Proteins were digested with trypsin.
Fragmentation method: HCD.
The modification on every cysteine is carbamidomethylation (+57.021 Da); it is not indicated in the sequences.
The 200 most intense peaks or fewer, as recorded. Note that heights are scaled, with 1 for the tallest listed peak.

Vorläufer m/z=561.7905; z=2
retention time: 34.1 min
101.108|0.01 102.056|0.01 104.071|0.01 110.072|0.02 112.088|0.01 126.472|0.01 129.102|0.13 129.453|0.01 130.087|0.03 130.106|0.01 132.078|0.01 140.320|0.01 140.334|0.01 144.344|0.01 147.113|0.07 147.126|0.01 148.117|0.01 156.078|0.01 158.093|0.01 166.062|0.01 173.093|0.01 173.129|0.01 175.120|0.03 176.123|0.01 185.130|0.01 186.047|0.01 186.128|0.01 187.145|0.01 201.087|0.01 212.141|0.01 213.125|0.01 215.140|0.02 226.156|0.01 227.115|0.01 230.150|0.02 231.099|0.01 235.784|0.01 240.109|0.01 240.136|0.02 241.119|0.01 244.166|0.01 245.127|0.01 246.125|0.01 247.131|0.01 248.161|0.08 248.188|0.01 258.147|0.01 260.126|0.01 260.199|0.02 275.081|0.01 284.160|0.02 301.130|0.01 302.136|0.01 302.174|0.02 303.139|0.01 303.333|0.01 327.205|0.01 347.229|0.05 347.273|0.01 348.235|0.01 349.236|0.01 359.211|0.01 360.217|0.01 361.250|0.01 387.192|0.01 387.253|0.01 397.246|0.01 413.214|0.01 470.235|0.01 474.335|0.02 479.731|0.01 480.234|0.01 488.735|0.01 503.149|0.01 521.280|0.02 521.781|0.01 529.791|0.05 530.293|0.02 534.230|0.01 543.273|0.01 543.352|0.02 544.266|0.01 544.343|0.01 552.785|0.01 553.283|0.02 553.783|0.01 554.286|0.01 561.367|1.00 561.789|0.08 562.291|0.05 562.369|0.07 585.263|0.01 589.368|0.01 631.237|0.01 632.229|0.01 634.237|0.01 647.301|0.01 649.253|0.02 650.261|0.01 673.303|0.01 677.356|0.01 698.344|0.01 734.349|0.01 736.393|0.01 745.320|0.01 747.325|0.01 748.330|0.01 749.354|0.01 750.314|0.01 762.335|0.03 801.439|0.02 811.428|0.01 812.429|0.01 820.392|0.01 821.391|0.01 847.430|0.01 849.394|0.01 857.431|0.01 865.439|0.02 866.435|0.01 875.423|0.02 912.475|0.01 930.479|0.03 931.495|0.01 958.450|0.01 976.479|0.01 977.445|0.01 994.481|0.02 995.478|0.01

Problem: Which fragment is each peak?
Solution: 101.108 (a1) | 102.056 (imm. E) | 129.102 (y1-H2O) | 130.087 (y1-NH3) | 130.106 (y1-H2O isotope) | 147.113 (y1) | 148.117 (y1 isotope) | 230.150 (a2) | 240.136 (b2-H2O) | 241.119 (b2-NH3) | 248.161 (y2) | 258.147 (b2) | 361.250 (y3) | 387.192 (b3) | 474.335 (y4) | 479.731 (b8-H2O^2+) | 480.234 (b8-H2O^2+ isotope) | 488.735 (b8^2+) | 529.791 (parent-CH4SO^2+) | 530.293 (parent-CH4SO^2+ isotope) | 534.230 (b4) | 552.785 (parent-H2O^2+) | 553.283 (parent-NH3^2+) | 553.783 (parent-NH3^2+ isotope) | 554.286 (parent-NH3^2+ 2nd isotope) | 561.789 (parent^2+) | 562.291 (parent^2+ isotope) | 589.368 (y5) | 631.237 (b5-H2O) | 632.229 (b5-NH3) | 649.253 (b5) | 650.261 (b5 isotope) | 698.344 (b6-CH4SO) | 734.349 (a6) | 736.393 (y6) | 745.320 (b6-NH3) | 762.335 (b6) | 801.439 (y7-CH4SO) | 811.428 (b7-CH4SO) | 812.429 (b7-CH4SO isotope) | 847.430 (y7-H2O) | 865.439 (y7) | 866.435 (y7 isotope) | 875.423 (b7) | 912.475 (b8-CH4SO) | 930.479 (y8-CH4SO) | 958.450 (b8-H2O) | 976.479 (b8) | 977.445 (y8-NH3) | 994.481 (y8) | 995.478 (y8 isotope)

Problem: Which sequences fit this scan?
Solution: KEEM(+15.99)DLITK
Confidence: 0.99
Not ruled out: n/a

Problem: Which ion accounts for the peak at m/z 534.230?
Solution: m/z 534.230 is assigned as b4, that is, the first 4 residues (KEEM), charge 1+.

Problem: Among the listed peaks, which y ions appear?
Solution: y1, y2, y3, y4, y5, y6, y7 and y8.

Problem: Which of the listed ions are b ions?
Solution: b2, b3, b4, b5, b6, b7 and b8.

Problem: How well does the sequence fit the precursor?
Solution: That is an error of +2.3 ppm, since the calculated m/z is 561.7892.